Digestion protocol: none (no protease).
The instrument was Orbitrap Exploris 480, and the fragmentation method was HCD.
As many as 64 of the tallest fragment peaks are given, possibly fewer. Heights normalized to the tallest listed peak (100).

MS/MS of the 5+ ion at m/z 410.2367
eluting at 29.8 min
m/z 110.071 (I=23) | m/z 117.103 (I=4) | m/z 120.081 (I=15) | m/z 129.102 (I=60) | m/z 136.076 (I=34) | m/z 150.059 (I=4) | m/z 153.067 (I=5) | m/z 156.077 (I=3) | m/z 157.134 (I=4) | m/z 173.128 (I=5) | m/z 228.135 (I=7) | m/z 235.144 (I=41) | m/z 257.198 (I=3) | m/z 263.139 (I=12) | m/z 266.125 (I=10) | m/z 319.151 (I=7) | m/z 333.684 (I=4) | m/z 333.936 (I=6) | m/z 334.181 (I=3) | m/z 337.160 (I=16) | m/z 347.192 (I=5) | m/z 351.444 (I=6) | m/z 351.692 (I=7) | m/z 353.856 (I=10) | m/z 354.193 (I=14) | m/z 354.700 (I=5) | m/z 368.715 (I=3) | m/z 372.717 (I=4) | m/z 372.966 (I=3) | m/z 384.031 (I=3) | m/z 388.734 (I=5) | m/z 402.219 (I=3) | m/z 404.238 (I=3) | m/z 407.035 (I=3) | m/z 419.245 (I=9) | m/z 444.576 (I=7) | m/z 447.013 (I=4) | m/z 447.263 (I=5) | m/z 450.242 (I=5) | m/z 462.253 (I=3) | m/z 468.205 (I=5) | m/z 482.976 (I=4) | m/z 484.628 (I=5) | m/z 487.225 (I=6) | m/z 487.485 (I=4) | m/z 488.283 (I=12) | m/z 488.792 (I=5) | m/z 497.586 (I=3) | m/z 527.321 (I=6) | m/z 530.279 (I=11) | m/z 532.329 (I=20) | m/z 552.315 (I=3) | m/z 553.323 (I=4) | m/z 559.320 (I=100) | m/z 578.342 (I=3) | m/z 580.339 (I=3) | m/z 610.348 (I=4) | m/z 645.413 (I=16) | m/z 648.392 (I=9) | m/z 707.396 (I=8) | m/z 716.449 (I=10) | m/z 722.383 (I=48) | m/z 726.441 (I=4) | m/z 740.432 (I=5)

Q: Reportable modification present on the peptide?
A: No, nothing to report.

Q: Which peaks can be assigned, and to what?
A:
H immonium 110.071
y(4) 532.329
b(3) 337.160
y(5) 645.413
y(2) 263.139
b(2) 266.125
y(6) 716.449
y(11)²⁺ 648.392
y(3) 419.245
b(12)³⁺ 444.576
b(3)-H2O 319.151
y(14)³⁺ 527.321
y(13)³⁺ 484.628
b(4) 468.205
y(13)²⁺ 726.441
y(1) 150.059
y(3)-NH3 402.219

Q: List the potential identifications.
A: HQAMKGVGTRHKALIRIM (prob. 99%)

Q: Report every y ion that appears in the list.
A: y1, y2, y3, y4, y5, y6, y11, y13 and y14.

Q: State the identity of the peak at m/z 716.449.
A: m/z 716.449 is labelled y(6), which refers to the last 6 residues (ALIRIM), charge 1+.

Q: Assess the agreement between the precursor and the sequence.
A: Compared with the calculated m/z (410.2364), the error amounts to +0.8 ppm.